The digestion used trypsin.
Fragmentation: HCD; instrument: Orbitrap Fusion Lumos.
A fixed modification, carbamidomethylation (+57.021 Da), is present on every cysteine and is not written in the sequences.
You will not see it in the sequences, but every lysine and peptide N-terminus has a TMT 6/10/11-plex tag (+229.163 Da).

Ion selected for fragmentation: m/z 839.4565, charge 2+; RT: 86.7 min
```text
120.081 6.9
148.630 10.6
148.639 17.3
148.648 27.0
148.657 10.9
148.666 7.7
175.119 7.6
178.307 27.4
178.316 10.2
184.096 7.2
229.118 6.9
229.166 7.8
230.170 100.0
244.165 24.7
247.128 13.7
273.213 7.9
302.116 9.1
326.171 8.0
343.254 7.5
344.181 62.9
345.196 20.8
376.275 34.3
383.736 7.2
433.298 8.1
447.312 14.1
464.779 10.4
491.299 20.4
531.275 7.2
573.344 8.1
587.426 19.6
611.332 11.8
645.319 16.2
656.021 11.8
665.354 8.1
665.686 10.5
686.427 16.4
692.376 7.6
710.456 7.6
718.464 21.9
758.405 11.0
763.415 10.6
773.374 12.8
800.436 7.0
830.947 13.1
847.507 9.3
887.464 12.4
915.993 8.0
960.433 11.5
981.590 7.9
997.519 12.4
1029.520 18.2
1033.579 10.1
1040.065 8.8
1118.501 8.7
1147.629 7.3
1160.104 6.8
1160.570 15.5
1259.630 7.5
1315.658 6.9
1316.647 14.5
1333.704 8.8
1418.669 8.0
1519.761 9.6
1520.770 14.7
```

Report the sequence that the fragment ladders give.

A precursor at m/z 839.4565 with charge 2+ means a neutral mass of 1676.898 Da.

y series, read from the C-terminus, beginning at water plus a proton (19.018):
y1 376.275: +357.257 = K(+229.16)
y2 447.312: +71.037 = A
y(n) 718.464: +271.152 = a stretch that the mass alone does not identify
y(n) 847.507: +129.043 = E
y(n) 1033.579: +186.072 = W
y(n) 1147.629: +114.050 = N
y(n) 1333.704: +186.075 = W
Remainder from the last y ion to MH+: 344.20 = D with the terminal +229.16

b ladder, read from the N-terminal end, beginning with a proton (1.007):
b1 345.196: +344.189 = D with the terminal +229.16
b2 531.275: +186.079 = W
b3 645.319: +114.044 = N
b5 960.433: +315.114 = maybe E + W; order not shown
b7 1118.501: +158.068 = maybe A + S, or G + T; order not shown
Mass difference, last b ion to MH+ minus H2O: 541.39 = a stretch that the mass alone does not identify

Across the two ladders, b 1118.501 to the complement of y 447.312: 113.10 = L/I

What the steps support is DWNWE<158.068>LAK; they leave the rest open. L stands for leucine or isoleucine, which have the same mass.

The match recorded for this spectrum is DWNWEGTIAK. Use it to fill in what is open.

158.068 = GT (calculated 158.069)
The peptide's calculated mass is 1676.893 Da.

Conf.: 99%
Peak identities:
376.275	y1
447.312	y2
718.464	y5
847.507	y6
1033.579	y7
1147.629	y8
1333.704	y9
345.196	b1
531.275	b2
645.319	b3
960.433	b5
1118.501	b7
830.947	parent-NH3^2
230.170	cleaved tag